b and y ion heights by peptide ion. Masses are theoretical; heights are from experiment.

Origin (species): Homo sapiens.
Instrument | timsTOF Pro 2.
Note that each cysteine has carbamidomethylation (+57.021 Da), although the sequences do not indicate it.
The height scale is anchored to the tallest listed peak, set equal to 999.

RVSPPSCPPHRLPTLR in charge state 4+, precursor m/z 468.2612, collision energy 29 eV
343.2088	637	b3
440.2616	188	b4
495.3038	159	y8(2+)
543.8302	536	y9(2+)
599.3875	449	y5
623.8455	840	y10(2+)
624.3464	507	b6
636.3250	999	b11(2+)

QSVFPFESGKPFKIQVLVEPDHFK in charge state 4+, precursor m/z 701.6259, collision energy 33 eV
431.2401	350	y3
436.2191	285	y7(2+)
462.2347	454	b4
643.3198	130	y5
772.3624	661	y6
848.9747	999	y14(2+)
871.4308	584	y7
985.0489	519	y17(2+)
1049.5702	130	y18(2+)
1123.1044	130	y19(2+)
1211.6418	130	y10

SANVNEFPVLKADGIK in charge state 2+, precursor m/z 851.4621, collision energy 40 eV
486.2307	239	b5
615.2733	304	b6
744.4614	282	y7
762.3417	500	b7
940.5826	261	y9
1087.6510	239	y10
1385.7059	999	b13